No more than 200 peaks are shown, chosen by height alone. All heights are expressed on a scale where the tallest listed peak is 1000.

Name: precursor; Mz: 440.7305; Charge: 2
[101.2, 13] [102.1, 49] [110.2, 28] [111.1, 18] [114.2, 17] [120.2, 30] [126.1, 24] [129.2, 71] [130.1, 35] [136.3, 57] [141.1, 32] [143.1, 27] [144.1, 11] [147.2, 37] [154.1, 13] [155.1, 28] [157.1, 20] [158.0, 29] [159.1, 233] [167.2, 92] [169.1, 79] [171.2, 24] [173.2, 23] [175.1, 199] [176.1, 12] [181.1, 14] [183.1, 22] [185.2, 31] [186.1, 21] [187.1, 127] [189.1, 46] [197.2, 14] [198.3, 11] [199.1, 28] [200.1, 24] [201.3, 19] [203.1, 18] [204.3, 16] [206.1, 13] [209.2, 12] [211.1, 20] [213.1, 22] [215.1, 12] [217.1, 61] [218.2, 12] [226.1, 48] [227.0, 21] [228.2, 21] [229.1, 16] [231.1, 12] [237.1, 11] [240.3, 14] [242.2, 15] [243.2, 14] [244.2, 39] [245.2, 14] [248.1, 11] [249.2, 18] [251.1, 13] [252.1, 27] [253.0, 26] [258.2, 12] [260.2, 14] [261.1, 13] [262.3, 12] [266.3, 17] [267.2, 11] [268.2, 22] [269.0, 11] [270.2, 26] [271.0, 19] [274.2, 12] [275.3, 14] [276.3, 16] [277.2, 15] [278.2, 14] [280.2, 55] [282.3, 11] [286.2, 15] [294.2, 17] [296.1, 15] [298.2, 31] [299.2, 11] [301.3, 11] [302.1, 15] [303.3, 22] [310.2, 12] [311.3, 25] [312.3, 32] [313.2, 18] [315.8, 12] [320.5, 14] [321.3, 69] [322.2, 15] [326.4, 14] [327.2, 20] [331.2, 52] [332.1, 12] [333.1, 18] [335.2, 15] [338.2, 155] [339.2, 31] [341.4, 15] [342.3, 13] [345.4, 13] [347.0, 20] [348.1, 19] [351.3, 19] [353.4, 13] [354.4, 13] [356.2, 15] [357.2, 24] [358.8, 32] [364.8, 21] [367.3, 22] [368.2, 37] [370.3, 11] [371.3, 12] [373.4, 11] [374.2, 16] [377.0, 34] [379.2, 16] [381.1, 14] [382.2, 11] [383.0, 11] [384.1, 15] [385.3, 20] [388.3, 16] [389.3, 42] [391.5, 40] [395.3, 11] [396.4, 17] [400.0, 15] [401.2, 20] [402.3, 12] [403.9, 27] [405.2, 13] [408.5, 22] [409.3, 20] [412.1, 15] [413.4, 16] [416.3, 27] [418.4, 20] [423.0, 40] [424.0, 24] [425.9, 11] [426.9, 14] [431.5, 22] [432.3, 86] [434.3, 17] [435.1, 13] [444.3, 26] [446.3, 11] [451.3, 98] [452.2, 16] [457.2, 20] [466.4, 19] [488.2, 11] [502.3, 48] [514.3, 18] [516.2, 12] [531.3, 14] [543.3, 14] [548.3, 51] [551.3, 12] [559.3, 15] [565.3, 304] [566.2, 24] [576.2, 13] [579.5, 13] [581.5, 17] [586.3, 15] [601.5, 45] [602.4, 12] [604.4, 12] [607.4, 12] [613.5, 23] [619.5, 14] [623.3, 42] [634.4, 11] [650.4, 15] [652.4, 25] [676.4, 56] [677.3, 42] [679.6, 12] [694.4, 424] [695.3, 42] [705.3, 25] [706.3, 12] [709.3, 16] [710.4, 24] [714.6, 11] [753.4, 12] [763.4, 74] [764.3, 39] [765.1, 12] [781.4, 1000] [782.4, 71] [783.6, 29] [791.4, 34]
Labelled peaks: 175.1 is y1, 338.2 is y2, 451.3 is y3, 565.3 is y4, 694.4 is y5, 781.4 is y6, 187.1 is b2, 548.3 is y4-NH3, 676.4 is y5-H2O, 763.4 is y6-H2O, 169.1 is b2-H2O, 298.2 is b3-H2O, 159.1 is a2, 452.2 is y3 isotope, 566.2 is y4 isotope, 695.3 is y5 isotope, 782.4 is y6 isotope
Hits: {"VSENLYR": "secure"}
Modifications: none; Elemental formula: C38H61N11O13; Monoisotopic mass: 879.4450 Da; Mass error: +1.6 ppm; Cleavages seen: 6 of 6; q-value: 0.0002; Residues whose order the peaks leave open: none

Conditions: Organism(s): Salmonella phage SPN3US. Experimental condition: material: cells; medium: M9CA medium with glucose. Protease for the digest: trypsin. The peptides were measured on Orbitrap Fusion Lumos. Expect fragment mass errors of up to 0.5 m/z.